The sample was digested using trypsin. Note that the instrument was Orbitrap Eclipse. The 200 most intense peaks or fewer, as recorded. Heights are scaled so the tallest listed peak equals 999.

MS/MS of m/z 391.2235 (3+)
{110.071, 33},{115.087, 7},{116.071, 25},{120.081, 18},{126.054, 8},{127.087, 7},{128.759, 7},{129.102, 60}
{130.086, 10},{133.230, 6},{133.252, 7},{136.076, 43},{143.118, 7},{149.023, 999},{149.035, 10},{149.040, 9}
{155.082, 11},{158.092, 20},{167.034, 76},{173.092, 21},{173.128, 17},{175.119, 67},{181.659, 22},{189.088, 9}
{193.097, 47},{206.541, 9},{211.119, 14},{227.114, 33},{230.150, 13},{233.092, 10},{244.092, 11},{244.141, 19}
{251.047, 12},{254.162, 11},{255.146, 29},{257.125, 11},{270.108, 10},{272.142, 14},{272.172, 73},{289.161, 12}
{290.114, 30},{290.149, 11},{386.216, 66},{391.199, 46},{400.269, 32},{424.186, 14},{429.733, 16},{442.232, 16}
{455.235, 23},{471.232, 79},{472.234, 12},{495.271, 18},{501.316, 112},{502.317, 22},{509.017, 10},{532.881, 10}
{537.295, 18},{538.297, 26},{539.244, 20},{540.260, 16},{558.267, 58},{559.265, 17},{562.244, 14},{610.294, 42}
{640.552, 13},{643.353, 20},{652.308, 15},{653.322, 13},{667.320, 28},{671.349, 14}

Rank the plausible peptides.
ARQDSLTKPR, 99%

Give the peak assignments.
  158.09 y1-NH3
  175.12 y1
  211.12 b2-NH3
  227.11 b4-H2O²⁺
  254.16 y2-H2O
  255.15 y2-NH3
  272.17 y2
  400.27 y3
  442.23 b8-NH3²⁺
  471.23 b4
  472.23 b4+i
  501.32 y4
  502.32 y4+i
  558.27 b5
  559.27 b5+i
  643.35 a6
  671.35 b6

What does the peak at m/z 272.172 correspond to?
m/z 272.172 is assigned as y2, that is, the last 2 residues (PR), charge 1+.

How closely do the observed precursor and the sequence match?
The deviation from the calculated m/z of 391.2229 is +1.5 ppm.

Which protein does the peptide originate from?
Nicotinate-nucleotide--dimethylbenzimidazole phosphoribosyltransferase (cobT, P9WP85), residues 20 to 29.

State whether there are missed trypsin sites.
The enzyme failed to cut after R2, giving a count of 1.